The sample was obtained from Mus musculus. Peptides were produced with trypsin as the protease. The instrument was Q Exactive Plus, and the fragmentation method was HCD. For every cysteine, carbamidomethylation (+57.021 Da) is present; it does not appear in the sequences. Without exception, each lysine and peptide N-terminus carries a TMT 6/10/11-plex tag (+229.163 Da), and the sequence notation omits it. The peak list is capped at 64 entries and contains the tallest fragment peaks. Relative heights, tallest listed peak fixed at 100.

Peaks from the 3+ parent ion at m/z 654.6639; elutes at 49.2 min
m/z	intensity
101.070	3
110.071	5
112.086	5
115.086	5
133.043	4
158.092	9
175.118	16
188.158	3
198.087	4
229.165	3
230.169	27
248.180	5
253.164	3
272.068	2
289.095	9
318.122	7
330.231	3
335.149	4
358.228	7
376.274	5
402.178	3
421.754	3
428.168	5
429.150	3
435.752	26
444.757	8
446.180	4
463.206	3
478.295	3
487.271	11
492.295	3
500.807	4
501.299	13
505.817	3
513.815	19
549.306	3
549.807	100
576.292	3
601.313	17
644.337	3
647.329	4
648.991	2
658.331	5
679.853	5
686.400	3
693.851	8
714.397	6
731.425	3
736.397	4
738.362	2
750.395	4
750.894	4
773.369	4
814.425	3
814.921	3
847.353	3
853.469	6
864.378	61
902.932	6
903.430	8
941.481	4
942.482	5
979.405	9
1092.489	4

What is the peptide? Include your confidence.
QENIRIN[Deamidated]GCAIQCR - high

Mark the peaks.
101.070 Q immonium, 112.086 R-17 immonium, 133.043 C(cam) immonium, 158.092 y1-17, 175.118 y1, 230.169 intact tag, 289.095 int(QC), 318.122 y2-17, 330.231 a1, 335.149 y2, 358.228 b1, 402.178 int(IQC), 435.752 b5^2, 446.180 y3-17, 463.206 y3, 487.271 b2, 492.295 b6^2, 549.807 b7^2, 576.292 y4, 601.313 b3, 647.329 y5, 648.991 precursor-17^3, 658.331 b9^2, 686.400 a4, 693.851 b10^2, 714.397 b4, 738.362 y12^2, 750.395 b11^2, 750.894 b11^2 iso1, 814.425 b12^2, 814.921 b12^2 iso1, 847.353 y7-17, 853.469 b5-17, 864.378 y7, 979.405 y8, 1092.489 y9

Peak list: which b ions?
b1, b2, b3, b4, b5, b6, b7, b9, b10, b11 and b12.